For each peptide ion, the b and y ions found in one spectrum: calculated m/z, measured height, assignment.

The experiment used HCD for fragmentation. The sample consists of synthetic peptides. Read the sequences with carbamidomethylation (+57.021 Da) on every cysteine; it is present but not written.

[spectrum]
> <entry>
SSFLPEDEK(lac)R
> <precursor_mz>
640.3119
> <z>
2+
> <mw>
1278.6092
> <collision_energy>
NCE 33
|mass|relative abundance|annotation|
|---|---|---|
|175.0713|2|b2|
|175.1190|8|y1|
|322.1397|15|b3|
|375.2350|5|y2|
|423.2036|19|y6 2+|
|435.2238|1|b4|
|479.7456|1|y7 2+|
|504.2776|7|y3|
|619.3046|6|y4|
|748.3472|6|y5|
|845.4000|100|y6|
|958.4840|9|y7|
|1105.5524|2|y8|

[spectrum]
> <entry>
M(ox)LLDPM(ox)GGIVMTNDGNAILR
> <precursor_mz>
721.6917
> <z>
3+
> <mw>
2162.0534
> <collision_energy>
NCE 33
|mass|relative abundance|annotation|
|---|---|---|
|175.1190|51|y1|
|261.1267|28|b2|
|288.2030|29|y2|
|374.2108|21|b3|
|401.2871|15|y3|
|472.3242|13|y4|
|487.2567|8|y9 2+|
|489.2378|24|b4|
|586.2905|6|b5|
|586.3671|8|y5|
|643.3886|83|y6|
|733.3259|10|b6|
|758.4155|41|y7|
|789.3923|3|y15 2+|
|790.3474|6|b7|
|847.3688|75|b8|
|872.4584|68|y8|
|960.4529|52|b9|
|973.5061|100|y9|
|1059.5214|16|b10|
|1104.5466|90|y10|
|1203.6150|42|y11|

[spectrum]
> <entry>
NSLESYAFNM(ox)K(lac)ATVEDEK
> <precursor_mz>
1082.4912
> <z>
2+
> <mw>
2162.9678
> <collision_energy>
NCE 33
|mass|relative abundance|annotation|
|---|---|---|
|147.1128|31|y1|
|202.0822|88|b2|
|276.1554|51|y2|
|315.1663|93|b3|
|391.1823|48|y3|
|444.2089|25|b4|
|520.2249|85|y4|
|531.2409|7|b5|
|619.2933|48|y5|
|720.3410|100|y6|
|765.3414|8|b7|
|791.3781|82|y7|
|991.4942|39|y8|
|1138.5297|15|y9|
|1252.5725|36|y10|
|1399.6410|35|y11|
|1470.6781|31|y12|
|1633.7415|9|y13|
|1720.7734|14|y14|

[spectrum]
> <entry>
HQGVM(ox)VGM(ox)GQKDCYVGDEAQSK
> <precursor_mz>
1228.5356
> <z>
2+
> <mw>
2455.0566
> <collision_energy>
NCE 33
|mass|relative abundance|annotation|
|---|---|---|
|234.1448|76|y2|
|266.1248|77|b2|
|362.2034|36|y3|
|422.2146|33|b4|
|433.2405|64|y4|
|562.2831|74|y5|
|677.3101|14|y6|
|734.3315|100|y7|
|833.4000|27|y8|

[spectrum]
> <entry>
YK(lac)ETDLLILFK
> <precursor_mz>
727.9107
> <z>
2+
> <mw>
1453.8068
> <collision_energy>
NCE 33
|mass|relative abundance|annotation|
|---|---|---|
|147.1128|44|y1|
|294.1812|57|y2|
|364.1867|60|b2|
|407.2653|60|y3|
|493.2293|18|b3|
|520.3494|31|y4|
|633.4334|11|y5|
|646.3790|6|y10 2+|
|709.3039|6|b5|
|746.5175|21|y6|
|822.3880|13|b6|
|861.5444|14|y7|
|935.4720|12|b7|
|962.5921|46|y8|
|1048.5562|8|b8|
|1091.6346|100|y9|
|1291.7507|9|y10|

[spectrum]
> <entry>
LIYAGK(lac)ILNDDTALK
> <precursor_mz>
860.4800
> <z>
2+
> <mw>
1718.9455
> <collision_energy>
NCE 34
|mass|relative abundance|annotation|
|---|---|---|
|147.1128|16|y1|
|227.1754|100|b2|
|260.1969|15|y2|
|331.2340|13|y3|
|390.2387|34|b3|
|432.2816|28|y4|
|445.2349|1|y8 2+|
|461.2758|9|b4|
|518.2973|3|b5|
|547.3086|28|y5|
|662.3356|19|y6|
|718.4134|16|b6|
|776.3785|58|y7|
|831.4974|4|b7|
|889.4625|94|y8|
|1002.5466|84|y9|
|1202.6627|17|y10|
|1259.6842|67|y11|
|1330.7213|38|y12|
|1493.7845|27|y13|

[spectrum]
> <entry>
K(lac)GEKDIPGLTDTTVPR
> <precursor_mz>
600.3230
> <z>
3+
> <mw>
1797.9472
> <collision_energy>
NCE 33
|mass|relative abundance|annotation|
|---|---|---|
|175.1190|18|y1|
|258.1448|2|b2|
|272.1717|37|y2|
|287.1714|1|y5 2+|
|315.6583|5|b5 2+|
|371.2401|20|y3|
|387.1874|5|b3|
|420.7267|2|b7 2+|
|449.2375|5|b8 2+|
|472.2878|46|y4|
|515.2824|11|b4|
|528.7878|16|y10 2+|
|556.3033|7|b10 2+|
|573.3355|83|y5|
|630.3093|61|b5|
|688.3624|71|y6|
|743.3934|100|b6|
|771.4121|14|y14 2+|
|789.4101|85|y7|
|840.4462|3|b7|
|897.4677|91|b8|
|902.4942|11|y8|
|959.5156|33|y9|
|1010.5517|35|b9|
|1056.5684|16|y10|
|1111.5994|4|b10|
|1226.6263|3|b11|

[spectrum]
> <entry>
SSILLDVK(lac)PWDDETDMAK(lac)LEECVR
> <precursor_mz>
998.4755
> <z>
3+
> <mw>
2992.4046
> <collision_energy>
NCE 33
|mass|relative abundance|annotation|
|---|---|---|
|175.0713|5|b2|
|175.1190|100|y1|
|274.1874|19|y2|
|288.1554|77|b3|
|401.2395|56|b4|
|514.3235|21|b5|
|629.3505|33|b6|
|728.4189|24|b7|
|928.5350|21|b8|

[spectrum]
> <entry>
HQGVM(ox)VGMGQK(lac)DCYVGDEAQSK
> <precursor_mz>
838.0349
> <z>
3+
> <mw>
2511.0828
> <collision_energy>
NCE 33
|mass|relative abundance|annotation|
|---|---|---|
|147.1128|3|y1|
|181.6053|1|y3 2+|
|234.1448|15|y2|
|266.1248|4|b2|
|323.1462|2|b3|
|362.2034|11|y3|
|363.1736|1|b7 2+|
|417.2036|1|y8 2+|
|422.2146|7|b4|
|433.2405|20|y4|
|498.7353|1|y9 2+|
|562.2831|20|y5|
|569.2501|10|b5|
|621.2919|1|b11 2+|
|668.3185|12|b6|
|677.3101|11|y6|
|725.3399|5|b7|
|734.3315|100|y7|
|758.8207|1|b13 2+|
|833.4000|63|y8|
|922.8931|1|y16 2+|
|996.4633|23|y9|
|1241.5765|1|b11|

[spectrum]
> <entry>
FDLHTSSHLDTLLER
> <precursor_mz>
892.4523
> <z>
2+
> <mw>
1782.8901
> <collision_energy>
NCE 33
|mass|relative abundance|annotation|
|---|---|---|
|175.1190|39|y1|
|263.1026|14|b2|
|304.1616|8|y2|
|417.2456|11|y3|
|498.7773|4|y8 2+|
|513.2456|20|b4|
|530.3297|3|y4|
|614.2933|16|b5|
|627.7911|5|b11 2+|
|631.3774|52|y5|
|636.3331|13|y11 2+|
|701.3253|5|b6|
|704.8626|41|y12 2+|
|746.4043|18|y6|
|761.4046|30|y13 2+|
|818.9181|4|y14 2+|
|859.4883|31|y7|
|996.5472|32|y8|
|1083.5793|37|y9|
|1153.5272|7|b10|
|1170.6113|79|y10|
|1271.6591|100|y11|
|1408.7179|12|y12|

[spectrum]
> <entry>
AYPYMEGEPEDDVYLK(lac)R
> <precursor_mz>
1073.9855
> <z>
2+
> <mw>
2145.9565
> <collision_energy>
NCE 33
|mass|relative abundance|annotation|
|---|---|---|
|175.1190|71|y1|
|332.1605|6|b3|
|375.2350|5|y2|
|488.3191|6|y3|
|750.4509|18|y5|
|865.4778|14|y6|
|980.5048|12|y7|
|1206.6001|100|y9|
|1335.6427|7|y10|
|1392.6642|25|y11|
|1521.7068|11|y12|
|1652.7472|10|y13|

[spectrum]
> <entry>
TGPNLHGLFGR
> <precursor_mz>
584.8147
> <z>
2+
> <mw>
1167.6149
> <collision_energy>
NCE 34
|mass|relative abundance|annotation|
|---|---|---|
|159.0764|5|b2|
|175.1190|83|y1|
|232.1404|26|y2|
|256.1292|7|b3|
|343.6903|14|y6 2+|
|370.1721|9|b4|
|379.2088|11|y3|
|400.2323|6|y7 2+|
|457.2538|6|y8 2+|
|483.2562|4|b5|
|492.2929|7|y4|
|505.7802|38|y9 2+|
|534.2909|25|y10 2+|
|549.3143|82|y5|
|620.3151|6|b6|
|677.3365|2|b7|
|686.3733|100|y6|
|790.4206|2|b8|
|799.4573|31|y7|
|913.5002|18|y8|

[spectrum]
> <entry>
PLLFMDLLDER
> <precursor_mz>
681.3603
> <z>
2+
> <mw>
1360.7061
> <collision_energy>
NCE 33
|mass|relative abundance|annotation|
|---|---|---|
|175.1190|22|y1|
|211.1441|99|b2|
|304.1616|75|y2|
|324.2282|31|b3|
|419.1885|5|y3|
|471.2966|7|b4|
|532.2725|7|y4|
|576.2919|1|y9 2+|
|602.3371|1|b5|
|645.3566|35|y5|
|760.3835|30|y6|
|830.4481|1|b7|
|891.4241|57|y7|
|1038.4924|100|y8|
|1058.5591|1|b9|
|1151.5765|97|y9|
|1264.6606|27|y10|

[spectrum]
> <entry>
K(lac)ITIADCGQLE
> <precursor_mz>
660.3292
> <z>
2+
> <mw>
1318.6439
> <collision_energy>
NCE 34
|mass|relative abundance|annotation|
|---|---|---|
|148.0604|58|y1|
|261.1445|100|y2|
|300.1918|7|b5 2+|
|314.2074|47|b2|
|357.7053|9|b6 2+|
|389.2031|2|y3|
|415.2551|59|b3|
|466.2313|2|b8 2+|
|528.3392|33|b4|
|599.3763|43|b5|
|714.4033|37|b6|
|931.4553|10|b8|